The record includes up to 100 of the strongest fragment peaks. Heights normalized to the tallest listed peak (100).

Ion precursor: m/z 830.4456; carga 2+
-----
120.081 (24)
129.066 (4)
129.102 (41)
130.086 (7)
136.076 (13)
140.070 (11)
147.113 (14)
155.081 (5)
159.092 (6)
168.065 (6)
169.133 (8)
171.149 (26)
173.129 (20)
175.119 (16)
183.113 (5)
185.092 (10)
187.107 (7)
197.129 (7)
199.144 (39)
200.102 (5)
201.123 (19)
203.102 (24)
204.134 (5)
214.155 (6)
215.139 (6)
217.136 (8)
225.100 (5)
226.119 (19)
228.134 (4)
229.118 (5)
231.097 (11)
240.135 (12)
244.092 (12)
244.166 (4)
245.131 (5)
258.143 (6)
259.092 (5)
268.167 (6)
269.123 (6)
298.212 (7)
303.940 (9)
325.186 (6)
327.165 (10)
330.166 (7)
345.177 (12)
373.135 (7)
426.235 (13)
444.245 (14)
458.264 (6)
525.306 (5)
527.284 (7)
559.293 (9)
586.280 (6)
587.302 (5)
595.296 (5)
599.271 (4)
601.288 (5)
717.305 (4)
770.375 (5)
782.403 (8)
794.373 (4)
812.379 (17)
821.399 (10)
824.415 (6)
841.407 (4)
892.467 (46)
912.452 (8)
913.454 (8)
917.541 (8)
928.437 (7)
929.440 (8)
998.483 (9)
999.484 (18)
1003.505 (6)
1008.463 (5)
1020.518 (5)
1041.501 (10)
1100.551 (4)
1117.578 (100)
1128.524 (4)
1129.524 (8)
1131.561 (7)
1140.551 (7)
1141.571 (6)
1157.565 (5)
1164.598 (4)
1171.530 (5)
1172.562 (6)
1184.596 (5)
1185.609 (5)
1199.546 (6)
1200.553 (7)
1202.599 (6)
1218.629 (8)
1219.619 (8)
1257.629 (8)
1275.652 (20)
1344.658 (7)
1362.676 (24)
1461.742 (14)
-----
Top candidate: VVVSGTPQPSLSWFR
ID confidence: 99%
PTMs: none | Chemical formula: C77H118N20O21 | Theoretical neutral mass: 1658.8780 Da | Bond coverage: 9 of 14 | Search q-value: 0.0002 | Organism: Mus musculus | Observed mass: 1658.877 Da | Order not shown by the fragments: P9-L11, S12-F14
Peak annotations:
  175.119 y1
  595.296 y4
  892.467 y7
  1020.518 y8
  1117.578 y9
  559.293 y9^2
  1218.629 y10
  1275.652 y11
  1362.676 y12
  1461.742 y13
  199.144 b2
  298.212 b3
  1003.505 y8-NH3
  1100.551 y9-NH3
  1257.629 y11-H2O
  1344.658 y12-H2O
  525.306 b6-H2O
  171.149 a2
  327.165 TPQ internal
  345.177 VSGT internal
  426.235 QPSL internal
  120.081 imm. F
  159.092 imm. W

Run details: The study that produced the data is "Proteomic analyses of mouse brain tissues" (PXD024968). Taxon: Mus musculus. The digestion used trypsin. Instrument: Q Exactive HF, HCD.